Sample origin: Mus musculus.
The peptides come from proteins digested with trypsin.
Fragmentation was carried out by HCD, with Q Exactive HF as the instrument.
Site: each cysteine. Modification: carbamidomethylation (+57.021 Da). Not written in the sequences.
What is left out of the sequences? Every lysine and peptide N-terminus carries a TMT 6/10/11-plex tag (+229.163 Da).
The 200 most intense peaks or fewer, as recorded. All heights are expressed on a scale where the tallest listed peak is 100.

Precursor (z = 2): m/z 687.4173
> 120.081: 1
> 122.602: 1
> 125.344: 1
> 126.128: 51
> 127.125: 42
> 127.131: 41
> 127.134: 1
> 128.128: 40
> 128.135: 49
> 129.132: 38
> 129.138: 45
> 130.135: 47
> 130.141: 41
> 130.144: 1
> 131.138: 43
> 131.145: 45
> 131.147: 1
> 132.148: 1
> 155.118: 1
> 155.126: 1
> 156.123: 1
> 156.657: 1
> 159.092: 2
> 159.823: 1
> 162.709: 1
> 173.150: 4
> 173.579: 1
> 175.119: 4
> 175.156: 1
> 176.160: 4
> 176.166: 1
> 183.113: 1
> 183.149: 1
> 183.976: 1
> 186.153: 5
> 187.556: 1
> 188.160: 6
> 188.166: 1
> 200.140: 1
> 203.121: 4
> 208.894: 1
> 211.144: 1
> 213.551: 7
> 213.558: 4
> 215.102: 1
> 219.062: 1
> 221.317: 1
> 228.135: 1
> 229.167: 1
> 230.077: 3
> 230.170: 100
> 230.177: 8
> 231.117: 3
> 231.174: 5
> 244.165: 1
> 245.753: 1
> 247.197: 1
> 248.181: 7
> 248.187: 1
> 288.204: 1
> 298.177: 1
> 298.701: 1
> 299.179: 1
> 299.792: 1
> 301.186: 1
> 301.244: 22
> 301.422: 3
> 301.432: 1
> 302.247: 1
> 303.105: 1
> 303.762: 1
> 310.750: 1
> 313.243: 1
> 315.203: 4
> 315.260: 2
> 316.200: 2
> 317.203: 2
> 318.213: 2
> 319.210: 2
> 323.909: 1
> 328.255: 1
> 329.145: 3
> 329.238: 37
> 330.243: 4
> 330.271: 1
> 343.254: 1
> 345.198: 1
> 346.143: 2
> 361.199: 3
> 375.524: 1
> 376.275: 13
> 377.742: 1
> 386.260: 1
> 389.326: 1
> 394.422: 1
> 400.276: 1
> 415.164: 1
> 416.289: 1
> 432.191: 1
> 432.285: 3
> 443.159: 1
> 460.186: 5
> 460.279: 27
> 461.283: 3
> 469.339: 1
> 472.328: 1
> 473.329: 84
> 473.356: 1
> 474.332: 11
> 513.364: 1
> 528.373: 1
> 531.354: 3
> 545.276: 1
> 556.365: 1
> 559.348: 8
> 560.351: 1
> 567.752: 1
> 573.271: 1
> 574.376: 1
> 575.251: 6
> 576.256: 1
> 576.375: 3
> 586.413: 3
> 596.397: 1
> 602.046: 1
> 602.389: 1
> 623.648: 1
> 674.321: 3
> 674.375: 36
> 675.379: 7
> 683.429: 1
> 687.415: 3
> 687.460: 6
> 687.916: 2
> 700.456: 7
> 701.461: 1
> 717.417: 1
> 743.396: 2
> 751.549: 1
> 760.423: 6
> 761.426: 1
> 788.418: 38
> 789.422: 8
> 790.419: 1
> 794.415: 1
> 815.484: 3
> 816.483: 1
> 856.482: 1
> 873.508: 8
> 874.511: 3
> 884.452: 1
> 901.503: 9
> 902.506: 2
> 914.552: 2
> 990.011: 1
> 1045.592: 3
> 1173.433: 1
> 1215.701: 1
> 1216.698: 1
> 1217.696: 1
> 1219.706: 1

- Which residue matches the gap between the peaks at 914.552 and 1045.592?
  A residue mass of 131.040, that of methionine (M), matches the observed gap of 131.040.

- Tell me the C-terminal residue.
  The residue is lysine (K).

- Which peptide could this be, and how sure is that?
  VMVDNIPK
Match probability: 99%

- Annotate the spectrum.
  y1 = 376.275; y2 = 473.329; y3 = 586.413; y4 = 700.456; y5 = 815.484; y6 = 914.552; y7 = 1045.592; b1 = 329.238; b2 = 460.279; b3 = 559.348; b4 = 674.375; b5 = 788.418; b6 = 901.503; y4-NH3 = 683.429; a1 = 301.244; a2 = 432.285; a3 = 531.354; a5 = 760.423; a6 = 873.508; p^2 = 687.415; IP-CO internal = 183.149; NI-CO internal = 200.140; MV-CO internal = 203.121; IP internal = 211.144; VD internal = 215.102; NI internal = 228.135; DN internal = 230.077; MV internal = 231.117; VDN internal = 329.145; MVD internal = 346.143; MVDN internal = 460.186; whole tag = 230.170; reporter = 126.128; reporter = 127.125; reporter = 127.131; reporter = 127.134; reporter = 128.128; reporter = 128.135; reporter = 129.132; reporter = 129.138; reporter = 130.135; reporter = 130.141; reporter = 130.144; reporter = 131.138; reporter = 131.145; reporter = 131.147; reporter isotope = 132.148; whole tag isotope = 231.174; a1 isotope = 302.247; b1 isotope = 330.243; b2 isotope = 461.283; y2 isotope = 474.332; b3 isotope = 560.351; b4 isotope = 675.379; p^2 isotope = 687.916; y4 isotope = 701.461; a5 isotope = 761.426; b5 isotope = 789.422; b5 2nd isotope = 790.419; y5 isotope = 816.483; a6 isotope = 874.511; b6 isotope = 902.506

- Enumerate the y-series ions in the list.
  y1, y2, y3, y4, y5, y6 and y7.

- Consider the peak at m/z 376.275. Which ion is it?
  The peak at m/z 376.275 is the ion y1, which here means the last residue (K), charge 1+.